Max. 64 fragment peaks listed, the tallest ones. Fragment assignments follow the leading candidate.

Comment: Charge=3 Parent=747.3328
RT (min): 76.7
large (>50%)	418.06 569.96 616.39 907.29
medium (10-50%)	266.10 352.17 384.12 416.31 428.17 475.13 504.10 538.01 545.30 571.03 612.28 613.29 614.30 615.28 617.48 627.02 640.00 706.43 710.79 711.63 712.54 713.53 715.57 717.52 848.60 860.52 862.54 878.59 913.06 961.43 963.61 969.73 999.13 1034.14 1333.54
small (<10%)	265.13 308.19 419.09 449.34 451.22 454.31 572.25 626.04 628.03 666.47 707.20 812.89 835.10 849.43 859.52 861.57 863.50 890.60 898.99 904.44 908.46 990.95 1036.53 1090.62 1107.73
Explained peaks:
| m/z | ion |
|---|---|
| 907.29 | y16++ or y7 |
| 616.39 | y5 |
| 848.60 | b16++ |
| 545.30 | y4 |
| 1333.54 | b13 |
| 913.06 | b17++ |
| 416.31 | y3 |
| 617.48 | y5 M+1 |
| 963.61 | y17++ |
| 428.17 | b4 |
| 969.73 | b18++ |
| 878.59 | y15++ |
| 999.13 | y18++ |
| 612.28 | y10++ |
| 835.10 | y14++ |
| 904.44 | b9 |
| 812.89 | b15++ |
| 454.31 | y7++ |
| 1036.53 | y8 |
Proposed sequence: DQALGSC[+71.0371]SANDAEYQAELQR (prob. 70%)
Precursor neutral mass: 2238.977 Da

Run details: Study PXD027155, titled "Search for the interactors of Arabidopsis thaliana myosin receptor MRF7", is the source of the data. The sample material stems from Arabidopsis thaliana. Conditions of this sample: strain: Col-0; material: whole seedlings; genotype: overexpression of GFP-MRF7; treatment: GFP-Trap pull-down; time: 2 weeks; medium: half-strength MS agar; extract: GFP-Trap co-immunoprecipitate, in-gel trypsin digest. Digestion of the proteins employed trypsin. Instrument and fragmentation method: LTQ Orbitrap Velos, CID. Fragment m/z values are accurate only to about 0.5.